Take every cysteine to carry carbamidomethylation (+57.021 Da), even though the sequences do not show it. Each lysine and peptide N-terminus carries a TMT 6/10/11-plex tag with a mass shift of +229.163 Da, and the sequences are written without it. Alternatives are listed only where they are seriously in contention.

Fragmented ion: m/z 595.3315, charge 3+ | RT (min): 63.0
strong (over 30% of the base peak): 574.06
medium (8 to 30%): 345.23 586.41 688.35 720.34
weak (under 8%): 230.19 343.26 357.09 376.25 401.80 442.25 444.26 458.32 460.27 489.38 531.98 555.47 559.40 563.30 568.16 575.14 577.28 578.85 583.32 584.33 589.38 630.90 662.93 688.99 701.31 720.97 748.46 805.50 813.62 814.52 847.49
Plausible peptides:
  KNTIM[Oxidation]FDDIGR (prob. 99%)
Elemental formula: C72[13C]8H132N18[15N]2O23S; Monoisotopic mass: 1782.9704 Da; Error: +1.3 ppm; Cleavages seen: 3 of 10; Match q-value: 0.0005; Protein: Ubiquitin-like domain-containing CTD phosphatase 1 (UBLCP1, Q8WVY7); Position in protein: 246-256; Protein's organism: Homo sapiens; Order not fixed by the main ion series: K1-N2, T3-D7, I9-R11
Peak labels: 345.23: y3 +IGR, 460.27: y4 +D, 701.31: b2 +KN, 662.93: b7²⁺, 720.34: b8²⁺ +D, 589.38: precursor-H2O³⁺

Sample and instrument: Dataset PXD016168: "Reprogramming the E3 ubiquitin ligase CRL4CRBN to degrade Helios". The specimen is from Homo sapiens. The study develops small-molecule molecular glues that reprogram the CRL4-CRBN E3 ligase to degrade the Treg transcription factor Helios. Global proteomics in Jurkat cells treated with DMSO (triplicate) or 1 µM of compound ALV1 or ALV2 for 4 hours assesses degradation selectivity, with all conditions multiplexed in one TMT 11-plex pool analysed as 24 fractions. Sample details: run type: fraction series; strain: Jurkat; material: cells; health: T-cell acute lymphoblastic leukemia cell line; time: 4 hours; tmt channels: vehicle (DMSO) x3, ALV1 1 µM, ALV2 1 µM; fraction: 2. The peptides result from digestion with trypsin. Instrument: Orbitrap Fusion Lumos; fragmentation: CID. MS2 resolution: low (0.5 m/z tolerance).